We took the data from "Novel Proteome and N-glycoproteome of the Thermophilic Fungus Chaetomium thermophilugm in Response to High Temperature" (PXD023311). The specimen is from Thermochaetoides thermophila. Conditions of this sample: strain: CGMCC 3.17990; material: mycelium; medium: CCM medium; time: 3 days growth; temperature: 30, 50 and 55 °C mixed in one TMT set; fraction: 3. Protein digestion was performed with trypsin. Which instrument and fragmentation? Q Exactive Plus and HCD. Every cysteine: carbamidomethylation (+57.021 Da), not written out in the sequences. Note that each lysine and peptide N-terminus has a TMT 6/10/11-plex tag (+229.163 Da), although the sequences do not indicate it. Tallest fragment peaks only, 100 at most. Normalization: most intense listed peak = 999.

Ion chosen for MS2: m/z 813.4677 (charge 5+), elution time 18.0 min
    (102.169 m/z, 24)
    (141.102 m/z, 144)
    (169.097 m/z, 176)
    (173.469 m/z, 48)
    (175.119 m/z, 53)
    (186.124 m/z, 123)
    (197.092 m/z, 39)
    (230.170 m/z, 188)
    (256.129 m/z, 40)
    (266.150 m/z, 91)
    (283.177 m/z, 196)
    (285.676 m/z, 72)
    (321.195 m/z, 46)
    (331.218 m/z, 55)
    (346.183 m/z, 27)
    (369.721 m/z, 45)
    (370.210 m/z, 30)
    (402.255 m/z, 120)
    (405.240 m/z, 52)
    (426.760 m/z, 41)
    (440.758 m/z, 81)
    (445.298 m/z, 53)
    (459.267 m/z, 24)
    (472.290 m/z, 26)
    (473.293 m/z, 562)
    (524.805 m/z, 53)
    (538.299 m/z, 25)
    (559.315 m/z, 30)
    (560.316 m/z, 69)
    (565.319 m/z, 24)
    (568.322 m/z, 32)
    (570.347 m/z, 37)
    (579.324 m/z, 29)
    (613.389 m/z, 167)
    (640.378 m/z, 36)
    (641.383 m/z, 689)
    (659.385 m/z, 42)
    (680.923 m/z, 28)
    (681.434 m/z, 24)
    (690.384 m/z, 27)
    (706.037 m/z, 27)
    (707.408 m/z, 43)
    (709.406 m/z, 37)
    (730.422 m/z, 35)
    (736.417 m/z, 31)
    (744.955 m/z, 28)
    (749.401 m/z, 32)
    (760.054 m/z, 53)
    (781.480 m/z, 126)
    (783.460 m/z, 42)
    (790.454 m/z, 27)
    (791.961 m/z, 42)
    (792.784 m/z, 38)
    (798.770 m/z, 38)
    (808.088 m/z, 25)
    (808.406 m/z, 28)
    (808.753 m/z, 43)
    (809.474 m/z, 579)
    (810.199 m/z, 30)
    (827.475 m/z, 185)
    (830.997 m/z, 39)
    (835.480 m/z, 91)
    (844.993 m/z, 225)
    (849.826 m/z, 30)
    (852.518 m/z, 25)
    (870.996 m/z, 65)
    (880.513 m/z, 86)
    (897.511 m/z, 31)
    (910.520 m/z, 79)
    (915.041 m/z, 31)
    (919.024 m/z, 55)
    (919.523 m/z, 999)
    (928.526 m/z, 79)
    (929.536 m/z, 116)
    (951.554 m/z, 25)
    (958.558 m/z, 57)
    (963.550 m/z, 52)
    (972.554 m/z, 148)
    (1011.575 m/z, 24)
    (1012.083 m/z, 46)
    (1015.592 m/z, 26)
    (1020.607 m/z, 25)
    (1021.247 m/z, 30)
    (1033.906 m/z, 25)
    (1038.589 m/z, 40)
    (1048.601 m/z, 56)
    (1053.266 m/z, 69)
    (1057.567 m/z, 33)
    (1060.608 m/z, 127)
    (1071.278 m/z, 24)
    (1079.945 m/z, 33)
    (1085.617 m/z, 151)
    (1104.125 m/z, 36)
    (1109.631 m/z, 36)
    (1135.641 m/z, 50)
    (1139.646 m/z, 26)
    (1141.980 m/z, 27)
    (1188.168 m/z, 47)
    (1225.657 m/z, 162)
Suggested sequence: APAPAPPKQEAPASPKPASKPAETPAVTLGNR
Match probability: 90%
Elemental formula: C171[13C]16H308N44[15N]4O51; Bonds covered: 15 of 31; Protein match: dihydrolipoyllysine-residue succinyltransferase (CTHT_0048180, G0SAX9); Residues: 156-187; Protein's organism: Chaetomium thermophilum; Specificity: one end was not made by the enzyme; Residues the ladder does not order: A1-A11, P12-K16, P21-A22, G30-N31
Annotation: 141.10 -> int. PA-CO, 169.10 -> int. PA, 175.12 -> y1+, 230.17 -> tag ion, 256.13 -> int. PAS, 266.15 -> int. PAP, 346.18 -> y3+, 405.24 -> y8-H2O++, 445.30 -> int. SK, 459.27 -> y4+, 560.32 -> y5+, 613.39 -> int. ASPK, 659.39 -> y6+, 730.42 -> y7+, 781.48 -> int. PASKPA, 783.46 -> int. PKQEA, 791.96 -> y13++, 809.47 -> int. PPKQE, 827.48 -> y8+, 835.48 -> y14++, 849.83 -> y21+++, 871.00 -> y15++, 880.51 -> int. PPKQEA, 910.52 -> y9-H2O+, 919.52 -> y16++, 928.53 -> y9+, 1057.57 -> y10+, 1225.66 -> y12+